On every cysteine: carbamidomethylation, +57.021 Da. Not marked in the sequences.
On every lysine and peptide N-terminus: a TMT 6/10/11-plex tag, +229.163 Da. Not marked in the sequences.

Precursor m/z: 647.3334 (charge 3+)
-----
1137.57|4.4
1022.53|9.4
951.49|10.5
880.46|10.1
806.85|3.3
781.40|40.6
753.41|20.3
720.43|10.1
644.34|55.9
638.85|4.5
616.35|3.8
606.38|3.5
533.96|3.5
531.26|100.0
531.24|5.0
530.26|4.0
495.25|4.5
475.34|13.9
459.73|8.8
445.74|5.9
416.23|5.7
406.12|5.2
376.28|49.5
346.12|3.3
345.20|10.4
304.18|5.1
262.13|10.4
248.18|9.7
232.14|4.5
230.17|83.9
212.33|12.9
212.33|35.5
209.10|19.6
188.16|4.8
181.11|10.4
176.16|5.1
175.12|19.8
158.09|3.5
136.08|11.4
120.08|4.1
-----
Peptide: DADLHHAACNMVK - 99%
Residues the ladder does not order: none
Fragment annotation:
531.26	b3+
230.17	tag ion
644.34	b4+
376.28	y1+
781.40	b5+
753.41	a5+
209.10	HA internal
475.34	y2+
951.49	y6+
181.11	HA-CO internal
345.20	b1+
720.43	y4+
880.46	y5+
1022.53	y7+
459.73	b6++
416.23	b2+
406.12	CNM internal
495.25	b7++
616.35	a4+
606.38	y3+
346.12	ACN internal

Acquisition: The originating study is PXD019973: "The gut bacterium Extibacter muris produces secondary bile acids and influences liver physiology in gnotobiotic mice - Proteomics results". The sample was sourced from Mus musculus. Conditions of this sample: material: liver. The proteins were cleaved with trypsin. The experiment used Q Exactive HF as its mass spectrometer.